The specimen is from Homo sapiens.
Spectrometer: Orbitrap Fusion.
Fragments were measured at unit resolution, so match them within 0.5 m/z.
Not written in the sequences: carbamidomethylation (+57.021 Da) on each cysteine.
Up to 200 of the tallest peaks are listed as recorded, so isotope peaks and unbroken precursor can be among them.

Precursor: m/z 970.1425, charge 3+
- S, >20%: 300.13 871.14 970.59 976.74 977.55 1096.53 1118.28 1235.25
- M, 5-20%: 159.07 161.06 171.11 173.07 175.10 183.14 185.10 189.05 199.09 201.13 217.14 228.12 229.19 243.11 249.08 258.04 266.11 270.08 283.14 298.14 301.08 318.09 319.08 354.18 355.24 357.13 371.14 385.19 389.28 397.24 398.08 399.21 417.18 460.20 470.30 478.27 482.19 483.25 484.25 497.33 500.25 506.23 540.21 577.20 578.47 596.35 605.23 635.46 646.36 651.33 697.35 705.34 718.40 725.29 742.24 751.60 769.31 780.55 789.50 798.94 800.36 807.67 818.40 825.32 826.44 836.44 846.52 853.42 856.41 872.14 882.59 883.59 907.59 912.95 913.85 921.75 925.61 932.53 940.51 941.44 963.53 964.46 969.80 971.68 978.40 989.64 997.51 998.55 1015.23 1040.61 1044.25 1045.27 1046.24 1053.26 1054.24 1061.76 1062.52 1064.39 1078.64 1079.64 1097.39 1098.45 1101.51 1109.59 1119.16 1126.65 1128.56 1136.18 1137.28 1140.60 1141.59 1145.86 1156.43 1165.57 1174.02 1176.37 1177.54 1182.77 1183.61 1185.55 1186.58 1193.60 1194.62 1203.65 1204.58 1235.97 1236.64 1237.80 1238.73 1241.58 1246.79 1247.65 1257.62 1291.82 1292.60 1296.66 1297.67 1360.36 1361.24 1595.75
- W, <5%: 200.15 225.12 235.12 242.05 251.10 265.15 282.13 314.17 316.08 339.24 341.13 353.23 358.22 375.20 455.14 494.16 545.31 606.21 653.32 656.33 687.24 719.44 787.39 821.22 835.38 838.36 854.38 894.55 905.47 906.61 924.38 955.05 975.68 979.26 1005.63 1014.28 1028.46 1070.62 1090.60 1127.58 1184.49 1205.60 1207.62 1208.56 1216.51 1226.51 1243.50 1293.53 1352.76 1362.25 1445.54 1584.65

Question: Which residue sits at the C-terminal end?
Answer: That is lysine (K).

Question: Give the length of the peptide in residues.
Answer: A total of 25 residues.

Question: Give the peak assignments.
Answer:
  283.14 y(2) +QK[+8.0142]
  354.18 y(3) +A
  483.25 y(4) +E
  596.35 y(5) +L
  725.29 y(6) +E
  853.42 y(7) +Q
  1140.60 y(10) +SSL
  1241.58 y(11) +T
  940.51 y(16)^2
  997.51 y(17)^2 +N
  1061.76 y(18)^2 +Q
  1118.28 y(19)^2 +L
  1182.77 y(20)^2 +E
  1246.79 y(21)^2 +Q
  189.05 b(2) +TS
  318.09 b(3) +E
  417.18 b(4) +V
  545.31 b(5) +Q
  787.39 b(7) +EL
  1257.62 b(11)
  1028.46 b(18)^2
  399.21 b(4)-18
  161.06 a(2)
  854.38 y(7) isotope

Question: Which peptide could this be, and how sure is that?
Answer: TSEVQELQNDLDR[+10.0083]ETSSLQELEAQK[+8.0142]
How sure: firm, 99%
Close rivals: none

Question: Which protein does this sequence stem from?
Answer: Epidermal growth factor receptor substrate 15-like 1 (EPS15L1, Q9UBC2), residues 418 to 442.

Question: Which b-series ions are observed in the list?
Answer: b2, b3, b4, b5, b7, b11 and b18.

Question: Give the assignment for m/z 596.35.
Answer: m/z 596.35 is labelled y(5), which refers to the last 5 residues (LEAQK), charge 1+.

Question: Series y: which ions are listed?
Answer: y2, y3, y4, y5, y6, y7, y10, y11, y16, y17, y18, y19, y20 and y21.